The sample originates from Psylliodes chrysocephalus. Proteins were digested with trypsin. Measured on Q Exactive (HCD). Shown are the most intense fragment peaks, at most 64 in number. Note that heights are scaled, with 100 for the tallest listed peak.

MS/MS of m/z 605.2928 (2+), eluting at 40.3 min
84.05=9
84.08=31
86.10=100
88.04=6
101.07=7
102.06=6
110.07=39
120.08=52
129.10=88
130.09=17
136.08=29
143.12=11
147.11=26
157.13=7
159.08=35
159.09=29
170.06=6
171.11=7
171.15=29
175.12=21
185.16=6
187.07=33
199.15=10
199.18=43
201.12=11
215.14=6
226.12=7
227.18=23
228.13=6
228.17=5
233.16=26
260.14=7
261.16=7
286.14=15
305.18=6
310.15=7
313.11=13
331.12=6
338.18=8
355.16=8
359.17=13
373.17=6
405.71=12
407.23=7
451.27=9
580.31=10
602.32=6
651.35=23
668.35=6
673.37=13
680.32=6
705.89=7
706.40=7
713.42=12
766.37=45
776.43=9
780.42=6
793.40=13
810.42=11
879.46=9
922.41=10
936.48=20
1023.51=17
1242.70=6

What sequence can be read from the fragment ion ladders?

Since the precursor at m/z 605.2928 has charge 2+, its neutral mass is 1208.571 Da.

y series | from C-terminus | start H2O + H+ (19.018):
y1 175.12: +156.10 = R
y2 338.18: +163.06 = Y
y3 451.27: +113.09 = L/I
y4 580.31: +129.04 = E
y5 651.35: +71.04 = A
y6 766.37: +115.02 = D
y7 879.46: +113.09 = L/I
y8 936.48: +57.02 = G
y9 1023.51: +87.03 = S
The gap from the last y ion to the whole peptide (MH+) is 186.07, which corresponds to a mass that would fit W, or A + D, or E + G

b series | from N-terminus | start H+ (1.007):
b? 187.07: +186.06 = a mass that would fit W, or A + D, or E + G
b? 331.12: +144.05 = a mass that would fit G + S

These singly charged ions give only part of the sequence: <186.06>SGLDAELYR. Mass does not tell L from I, so L stands for either.

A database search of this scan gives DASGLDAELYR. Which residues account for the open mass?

186.06 Da is DA, whose residues add up to 186.064.
Its calculated mass is 1208.567 Da, and the precursor gives 1208.571.

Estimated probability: 99%
Assigned peaks: 84.05 -> imm(E-18) | 86.10 -> imm(L/I) | 88.04 -> a1 | 102.06 -> imm(E) | 136.08 -> imm(Y) | 159.08 -> a2 | 175.12 -> y1 | 187.07 -> b2 | 286.14 -> internal GLD | 313.11 -> b4-18 | 331.12 -> b4 | 338.18 -> y2 | 373.17 -> internal SGLD | 451.27 -> y3 | 580.31 -> y4 | 651.35 -> y5 | 766.37 -> y6 | 879.46 -> y7 | 936.48 -> y8 | 1023.51 -> y9